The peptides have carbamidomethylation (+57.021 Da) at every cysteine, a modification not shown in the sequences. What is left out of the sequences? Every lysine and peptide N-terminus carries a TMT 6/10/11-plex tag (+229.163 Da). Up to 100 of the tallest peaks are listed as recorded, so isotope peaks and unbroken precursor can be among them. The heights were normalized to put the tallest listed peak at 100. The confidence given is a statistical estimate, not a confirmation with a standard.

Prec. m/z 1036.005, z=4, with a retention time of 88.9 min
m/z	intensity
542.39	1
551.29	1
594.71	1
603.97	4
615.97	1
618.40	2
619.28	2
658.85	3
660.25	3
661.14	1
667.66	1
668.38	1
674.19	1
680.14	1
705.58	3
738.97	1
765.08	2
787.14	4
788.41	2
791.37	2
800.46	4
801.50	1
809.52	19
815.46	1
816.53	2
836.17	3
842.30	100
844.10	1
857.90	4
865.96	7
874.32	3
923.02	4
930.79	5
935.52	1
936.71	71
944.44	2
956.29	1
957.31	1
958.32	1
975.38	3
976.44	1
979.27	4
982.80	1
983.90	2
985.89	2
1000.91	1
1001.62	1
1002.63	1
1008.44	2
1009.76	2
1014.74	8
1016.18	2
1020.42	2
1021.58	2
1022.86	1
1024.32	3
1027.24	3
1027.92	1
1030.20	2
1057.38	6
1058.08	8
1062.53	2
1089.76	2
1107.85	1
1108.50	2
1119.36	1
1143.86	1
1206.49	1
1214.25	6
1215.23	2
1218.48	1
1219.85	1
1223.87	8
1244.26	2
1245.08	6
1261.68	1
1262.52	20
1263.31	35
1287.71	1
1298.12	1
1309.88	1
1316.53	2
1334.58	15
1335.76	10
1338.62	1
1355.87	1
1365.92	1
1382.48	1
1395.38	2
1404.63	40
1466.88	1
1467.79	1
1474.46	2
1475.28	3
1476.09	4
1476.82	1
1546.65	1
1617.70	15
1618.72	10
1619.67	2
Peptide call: WEELSTSGSQPDAPPDTPGDPEEGEDTEPQKK (99%)
Intensity explained: 55%
Measured neutral mass: 4139.991 Da
Marked peaks: 787.14 (b4); 842.30 (y19+++); 874.32 (b5); 923.02 (y12++); 936.71 (y22+++); 975.38 (b6); 976.44 (b6 13C); 1027.24 (y25+++); 1062.53 (b7); 1214.25 (y18++); 1262.52 (y19++ or b22++); 1334.58 (b10); 1335.76 (b10 13C); 1404.63 (y22++); 1617.70 (b13)

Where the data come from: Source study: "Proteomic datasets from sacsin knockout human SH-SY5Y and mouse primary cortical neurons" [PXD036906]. The biological source of the sample is Mus musculus. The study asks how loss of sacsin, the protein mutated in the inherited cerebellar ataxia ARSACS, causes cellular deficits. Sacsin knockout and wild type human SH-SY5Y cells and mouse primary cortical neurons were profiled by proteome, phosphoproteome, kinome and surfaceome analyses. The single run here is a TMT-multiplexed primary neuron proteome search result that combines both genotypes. Enzyme used for proteolysis: trypsin. Fragmented by CID. Fragment masses are of low resolution, good to about 0.5 m/z.